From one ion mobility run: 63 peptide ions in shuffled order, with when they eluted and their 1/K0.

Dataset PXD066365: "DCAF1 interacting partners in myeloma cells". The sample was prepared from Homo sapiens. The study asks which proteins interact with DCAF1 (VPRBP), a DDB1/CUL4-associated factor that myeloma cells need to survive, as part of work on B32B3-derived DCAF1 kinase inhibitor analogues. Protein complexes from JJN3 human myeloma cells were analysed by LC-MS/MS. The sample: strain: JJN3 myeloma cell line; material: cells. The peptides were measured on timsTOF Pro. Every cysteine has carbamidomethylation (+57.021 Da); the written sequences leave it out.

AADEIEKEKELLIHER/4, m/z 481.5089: 60.8 min, 1/K0 0.780
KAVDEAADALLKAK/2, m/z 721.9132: 107.2 min, 1/K0 1.054
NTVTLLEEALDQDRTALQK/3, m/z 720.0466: 98.4 min, 1/K0 0.931
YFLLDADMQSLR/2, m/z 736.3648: 96.8 min, 1/K0 1.006
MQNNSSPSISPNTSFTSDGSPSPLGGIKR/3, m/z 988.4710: 75.4 min, 1/K0 0.988
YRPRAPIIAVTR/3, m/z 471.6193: 46.3 min, 1/K0 0.791
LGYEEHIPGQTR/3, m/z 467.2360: 47.3 min, 1/K0 0.757
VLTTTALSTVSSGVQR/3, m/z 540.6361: 70.2 min, 1/K0 0.846
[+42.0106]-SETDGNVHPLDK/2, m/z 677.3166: 79.0 min, 1/K0 0.962
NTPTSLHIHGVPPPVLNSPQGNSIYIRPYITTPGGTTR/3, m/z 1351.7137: 115.1 min, 1/K0 1.201
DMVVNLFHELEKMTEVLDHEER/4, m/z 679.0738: 115.1 min, 1/K0 0.918
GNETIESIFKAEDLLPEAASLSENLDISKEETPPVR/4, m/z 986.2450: 109.4 min, 1/K0 1.155
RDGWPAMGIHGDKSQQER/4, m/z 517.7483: 41.4 min, 1/K0 0.805
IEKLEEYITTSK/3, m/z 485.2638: 59.7 min, 1/K0 0.793
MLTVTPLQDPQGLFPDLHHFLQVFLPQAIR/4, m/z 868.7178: 118.7 min, 1/K0 1.098
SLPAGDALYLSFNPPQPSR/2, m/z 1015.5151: 95.4 min, 1/K0 1.146
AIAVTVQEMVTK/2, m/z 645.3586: 72.5 min, 1/K0 0.928
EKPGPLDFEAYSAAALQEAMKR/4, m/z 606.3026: 98.7 min, 1/K0 0.879
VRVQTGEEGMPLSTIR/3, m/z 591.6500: 61.8 min, 1/K0 0.811
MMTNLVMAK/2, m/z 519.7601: 59.2 min, 1/K0 0.846
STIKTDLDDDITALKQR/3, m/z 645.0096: 70.1 min, 1/K0 0.891
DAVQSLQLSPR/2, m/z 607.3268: 61.6 min, 1/K0 0.929
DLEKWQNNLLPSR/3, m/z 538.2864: 76.7 min, 1/K0 0.852
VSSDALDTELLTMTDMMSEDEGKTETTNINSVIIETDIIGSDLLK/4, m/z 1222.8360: 118.8 min, 1/K0 1.241
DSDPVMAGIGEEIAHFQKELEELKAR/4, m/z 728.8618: 111.2 min, 1/K0 0.965
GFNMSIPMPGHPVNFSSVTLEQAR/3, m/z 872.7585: 98.1 min, 1/K0 0.971
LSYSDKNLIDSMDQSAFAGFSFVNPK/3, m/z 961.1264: 106.5 min, 1/K0 1.050
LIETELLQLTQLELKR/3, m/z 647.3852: 103.0 min, 1/K0 0.911
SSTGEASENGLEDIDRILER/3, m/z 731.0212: 91.4 min, 1/K0 0.919
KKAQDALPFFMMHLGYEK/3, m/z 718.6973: 87.2 min, 1/K0 0.944
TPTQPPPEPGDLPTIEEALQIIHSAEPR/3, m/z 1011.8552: 110.7 min, 1/K0 1.173
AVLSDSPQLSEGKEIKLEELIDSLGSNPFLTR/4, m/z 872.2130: 108.9 min, 1/K0 1.062
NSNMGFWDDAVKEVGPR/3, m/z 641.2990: 85.5 min, 1/K0 0.874
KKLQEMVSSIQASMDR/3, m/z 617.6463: 69.2 min, 1/K0 0.810
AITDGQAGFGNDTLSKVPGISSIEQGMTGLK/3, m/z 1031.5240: 101.5 min, 1/K0 1.053
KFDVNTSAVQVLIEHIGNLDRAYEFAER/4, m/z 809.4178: 108.7 min, 1/K0 0.981
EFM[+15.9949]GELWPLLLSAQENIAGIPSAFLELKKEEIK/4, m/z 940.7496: 117.1 min, 1/K0 1.075
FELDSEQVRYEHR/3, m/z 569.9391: 51.2 min, 1/K0 0.792
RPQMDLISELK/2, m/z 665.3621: 69.2 min, 1/K0 0.966
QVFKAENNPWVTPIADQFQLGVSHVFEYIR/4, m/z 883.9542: 112.0 min, 1/K0 1.047
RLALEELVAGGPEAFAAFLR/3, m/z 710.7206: 112.7 min, 1/K0 0.902
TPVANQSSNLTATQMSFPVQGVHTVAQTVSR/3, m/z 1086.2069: 88.3 min, 1/K0 1.112
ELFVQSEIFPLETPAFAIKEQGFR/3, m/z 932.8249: 108.0 min, 1/K0 1.029
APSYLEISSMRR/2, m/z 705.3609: 59.3 min, 1/K0 0.989
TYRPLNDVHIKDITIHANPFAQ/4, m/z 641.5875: 85.5 min, 1/K0 0.828
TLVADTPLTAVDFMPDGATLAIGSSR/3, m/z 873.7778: 109.0 min, 1/K0 1.094
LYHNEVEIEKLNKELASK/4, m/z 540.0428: 60.5 min, 1/K0 0.823
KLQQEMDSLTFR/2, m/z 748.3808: 63.0 min, 1/K0 0.999
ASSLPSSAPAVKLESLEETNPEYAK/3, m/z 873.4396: 81.7 min, 1/K0 0.997
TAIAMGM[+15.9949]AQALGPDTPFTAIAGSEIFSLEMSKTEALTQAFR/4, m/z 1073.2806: 117.0 min, 1/K0 1.244
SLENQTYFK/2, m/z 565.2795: 52.3 min, 1/K0 0.864
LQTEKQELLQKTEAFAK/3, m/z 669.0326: 60.1 min, 1/K0 0.925
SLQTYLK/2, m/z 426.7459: 49.3 min, 1/K0 0.774
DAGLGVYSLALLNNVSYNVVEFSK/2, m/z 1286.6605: 116.1 min, 1/K0 1.344
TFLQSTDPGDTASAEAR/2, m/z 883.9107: 59.2 min, 1/K0 1.075
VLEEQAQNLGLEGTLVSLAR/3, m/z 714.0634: 99.8 min, 1/K0 0.982
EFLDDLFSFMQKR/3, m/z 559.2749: 110.1 min, 1/K0 0.837
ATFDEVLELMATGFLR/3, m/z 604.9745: 118.8 min, 1/K0 0.888
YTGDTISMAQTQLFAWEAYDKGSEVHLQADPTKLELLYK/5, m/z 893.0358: 106.3 min, 1/K0 1.049
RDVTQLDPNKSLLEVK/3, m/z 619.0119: 63.8 min, 1/K0 0.905
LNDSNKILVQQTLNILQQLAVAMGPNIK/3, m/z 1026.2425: 118.5 min, 1/K0 1.101
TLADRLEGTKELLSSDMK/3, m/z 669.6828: 81.0 min, 1/K0 0.913
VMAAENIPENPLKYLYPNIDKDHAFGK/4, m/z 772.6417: 95.1 min, 1/K0 0.984